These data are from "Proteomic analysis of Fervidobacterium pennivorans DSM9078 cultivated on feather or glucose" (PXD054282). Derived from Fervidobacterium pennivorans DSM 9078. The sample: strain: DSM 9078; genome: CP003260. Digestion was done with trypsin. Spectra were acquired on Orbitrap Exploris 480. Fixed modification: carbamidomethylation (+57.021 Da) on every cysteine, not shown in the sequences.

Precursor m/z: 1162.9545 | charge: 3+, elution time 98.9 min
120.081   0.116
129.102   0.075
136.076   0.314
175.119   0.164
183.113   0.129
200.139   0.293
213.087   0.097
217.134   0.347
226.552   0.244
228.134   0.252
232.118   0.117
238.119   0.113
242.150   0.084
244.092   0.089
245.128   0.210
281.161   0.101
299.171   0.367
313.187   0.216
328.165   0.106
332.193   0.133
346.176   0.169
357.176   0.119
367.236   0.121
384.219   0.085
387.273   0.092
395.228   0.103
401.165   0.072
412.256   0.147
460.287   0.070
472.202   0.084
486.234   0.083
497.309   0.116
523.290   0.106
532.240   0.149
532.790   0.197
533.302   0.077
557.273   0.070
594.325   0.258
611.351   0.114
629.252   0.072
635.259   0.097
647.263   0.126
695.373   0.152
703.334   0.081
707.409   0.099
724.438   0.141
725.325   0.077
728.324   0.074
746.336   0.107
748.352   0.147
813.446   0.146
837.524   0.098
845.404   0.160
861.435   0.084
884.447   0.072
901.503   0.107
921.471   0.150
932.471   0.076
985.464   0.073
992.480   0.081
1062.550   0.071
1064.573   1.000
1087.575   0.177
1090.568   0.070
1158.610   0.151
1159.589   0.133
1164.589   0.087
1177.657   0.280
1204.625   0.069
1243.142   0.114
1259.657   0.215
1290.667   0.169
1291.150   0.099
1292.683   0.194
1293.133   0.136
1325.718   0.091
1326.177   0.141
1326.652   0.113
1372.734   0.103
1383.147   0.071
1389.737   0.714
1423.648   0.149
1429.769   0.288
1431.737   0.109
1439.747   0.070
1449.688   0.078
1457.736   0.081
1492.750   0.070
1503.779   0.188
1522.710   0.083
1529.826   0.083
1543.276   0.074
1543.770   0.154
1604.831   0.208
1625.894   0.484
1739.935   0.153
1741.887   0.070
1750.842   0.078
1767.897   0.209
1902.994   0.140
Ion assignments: 332.193 -> y3 +GQK; 460.287 -> y4 +K; 901.503 -> y8; 1087.575 -> y10 +GE; 1158.610 -> y11 +A; 1259.657 -> y12 +T; 1372.734 -> y13 +L; 1429.769 -> y14 +G; 1625.894 -> y16 +PV; 813.446 -> y16 2+; 1739.935 -> y17 +N; 1902.994 -> y18 +Y; 228.134 -> b2 +QV; 299.171 -> b3 +A; 412.256 -> b4 +I; 611.351 -> b6 +QA; 724.438 -> b7 +L; 837.524 -> b8 +I; 129.102 -> y1-H2O; 281.161 -> b3-H2O; 395.228 -> b4-NH3; 523.290 -> b5-NH3; 594.325 -> b6-NH3; 707.409 -> b7-NH3; 200.139 -> a2; 242.150 -> int IAG; 244.092 -> int AGD; 313.187 -> int AIQ; 357.176 -> int IAGD; 367.236 -> int PVGL; 401.165 -> int GDID; 136.076 -> immonium Y
Candidate peptides: {"QVAIQALIAGDIDYIYNPVGLTAGEAEQLKGQK": "almost certain, 99%"}
Monoisotopic mass: 3485.8406 Da; Precursor error: +0.3 ppm; Intensity explained: 36%; Organism: Fervidobacterium pennivorans; Stretches of unproven order: Q1-V2, Q5-A6, A9-I15, P18-V19, G24-E25, A26-L29, G31-K33